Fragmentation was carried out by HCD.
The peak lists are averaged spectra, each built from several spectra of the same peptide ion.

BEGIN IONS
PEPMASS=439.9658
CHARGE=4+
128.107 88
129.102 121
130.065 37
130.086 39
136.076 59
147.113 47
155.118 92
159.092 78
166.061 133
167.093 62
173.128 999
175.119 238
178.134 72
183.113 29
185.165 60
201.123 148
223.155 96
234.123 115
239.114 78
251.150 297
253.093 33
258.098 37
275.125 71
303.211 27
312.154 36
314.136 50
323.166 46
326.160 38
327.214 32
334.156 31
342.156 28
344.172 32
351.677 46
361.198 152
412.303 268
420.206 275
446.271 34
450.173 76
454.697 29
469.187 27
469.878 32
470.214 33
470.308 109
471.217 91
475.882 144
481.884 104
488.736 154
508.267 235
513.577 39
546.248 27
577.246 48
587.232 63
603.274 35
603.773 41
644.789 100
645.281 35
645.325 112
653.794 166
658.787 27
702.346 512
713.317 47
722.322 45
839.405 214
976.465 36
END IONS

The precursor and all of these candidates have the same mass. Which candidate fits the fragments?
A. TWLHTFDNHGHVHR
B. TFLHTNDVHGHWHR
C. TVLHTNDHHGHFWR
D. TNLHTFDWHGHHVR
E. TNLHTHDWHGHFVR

C: TVLHTNDHHGHFWR. Number of matched b and y ions: 1 for A, 2 for B, 18 for C, 1 for D and 1 for E.

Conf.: secure
Peak assignments: 173.128 [a(2)], 702.346 [y(5)], 251.150 [internal LH], 420.206 [y(6)^2], 175.119 [y(1)], 508.267 [y(3)], 839.405 [y(6)], 653.794 [y(10)^2], 488.736 [y(7)^2], 361.198 [y(2)], 201.123 [b(2)], 645.325 [y(4)], 481.884 [y(11)^3], 644.789 [y(10)-18^2], 223.155 [internal LH-28], 471.217 [internal HFW], 159.092 [immonium W], 239.114 [internal HT], 275.125 [internal HH], 713.317 [y(11)-18^2], 323.166 [y(4)^2], 351.677 [y(5)^2], 722.322 [y(11)^2], 603.773 [y(9)^2 isotope], 326.160 [y(7)^3], 976.465 [y(7)], 603.274 [y(9)^2], 645.281 [y(10)-17^2], 253.093 [internal DH], 344.172 [y(2)-17], 334.156 [internal FW], 183.113 [b(2)-18], 342.156 [internal GHF], 546.248 [y(8)^2]